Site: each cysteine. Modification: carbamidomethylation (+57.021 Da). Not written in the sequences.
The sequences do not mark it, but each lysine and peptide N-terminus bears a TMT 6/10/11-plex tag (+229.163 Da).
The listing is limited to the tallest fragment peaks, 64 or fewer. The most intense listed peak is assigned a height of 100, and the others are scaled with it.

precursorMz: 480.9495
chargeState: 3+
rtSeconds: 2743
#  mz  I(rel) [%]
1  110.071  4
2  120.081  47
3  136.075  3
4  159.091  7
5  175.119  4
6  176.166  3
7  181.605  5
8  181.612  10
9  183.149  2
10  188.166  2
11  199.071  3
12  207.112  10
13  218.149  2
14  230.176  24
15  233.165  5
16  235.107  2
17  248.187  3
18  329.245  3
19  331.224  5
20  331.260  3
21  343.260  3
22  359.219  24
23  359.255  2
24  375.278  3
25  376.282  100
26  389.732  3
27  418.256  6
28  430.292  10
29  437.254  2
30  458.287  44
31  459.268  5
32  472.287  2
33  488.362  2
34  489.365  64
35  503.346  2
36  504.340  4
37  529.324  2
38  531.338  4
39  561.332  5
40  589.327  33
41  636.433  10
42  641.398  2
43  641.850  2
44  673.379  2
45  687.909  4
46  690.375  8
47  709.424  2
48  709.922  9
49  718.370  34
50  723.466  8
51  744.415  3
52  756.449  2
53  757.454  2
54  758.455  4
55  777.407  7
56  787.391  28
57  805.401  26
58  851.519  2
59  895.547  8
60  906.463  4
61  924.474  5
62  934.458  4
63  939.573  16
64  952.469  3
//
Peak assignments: 376.28 (y1) | 489.37 (y2) | 636.43 (y3) | 723.47 (y4) | 359.22 (b1) | 458.29 (b2) | 589.33 (b3) | 718.37 (b4) | 805.40 (b5) | 952.47 (b6) | 359.26 (y1-NH3) | 787.39 (b5-H2O) | 934.46 (b6-H2O) | 331.22 (a1) | 430.29 (a2) | 561.33 (a3) | 690.38 (a4) | 777.41 (a5) | 924.47 (a6) | 120.08 (immonium F)
Possible sequences:
1. EVMESFIK (0.99)
Molecular formula: C60[13C]8H111N11[15N]2O18S
Calculated mass: 1439.8100 Da
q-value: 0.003
Species: Escherichia coli
Observed mass: 1439.827 Da

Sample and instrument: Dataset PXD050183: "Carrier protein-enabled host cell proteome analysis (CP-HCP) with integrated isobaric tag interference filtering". Sampled organism(s): Escherichia coli. Conditions of this sample: strain: DH5-alpha; material: cell lysate digest; medium: LB broth. Digest: trypsin. Run on Orbitrap Fusion, fragmented with HCD.